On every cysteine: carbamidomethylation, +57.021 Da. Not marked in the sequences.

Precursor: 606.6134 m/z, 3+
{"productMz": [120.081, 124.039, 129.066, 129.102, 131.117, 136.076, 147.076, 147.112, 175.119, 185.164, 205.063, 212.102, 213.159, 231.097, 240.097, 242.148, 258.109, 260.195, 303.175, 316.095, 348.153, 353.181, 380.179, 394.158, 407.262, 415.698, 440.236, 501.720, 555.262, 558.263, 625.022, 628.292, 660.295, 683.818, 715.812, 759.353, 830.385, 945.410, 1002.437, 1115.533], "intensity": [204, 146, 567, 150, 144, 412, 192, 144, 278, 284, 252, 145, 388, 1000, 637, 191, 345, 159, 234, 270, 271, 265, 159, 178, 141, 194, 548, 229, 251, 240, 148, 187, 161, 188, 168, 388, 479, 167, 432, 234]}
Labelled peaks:
175.119: y1
303.175: y2
440.236: y3
555.262: y4
759.353: y6
380.179: y6²⁺
830.385: y7
415.698: y7²⁺
945.410: y8
1002.437: y9
501.720: y9²⁺
1115.533: y10
558.263: y10²⁺
660.295: y12²⁺
258.109: b2
628.292: y12-CH4SO²⁺
715.812: y13-NH3²⁺
240.097: b2-H2O
353.181: b3-H2O
129.066: int AG
205.063: int GM[+15.9949]
242.148: int QL
120.081: F immonium
Candidate peptides:
#1 EQLQGM[+15.9949]LGDAGFDHQR: 0.99
Chemical formula: C75H116N24O27S | Theoretical neutral mass: 1816.8162 Da | Bond coverage: 11 of 15 | Order taken from the database: E1-Q2, L3-Q4, G5-M6, G11-F12

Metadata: Proteins were cut into peptides with trypsin. The measurements used Q Exactive as the mass spectrometer and HCD for fragmentation.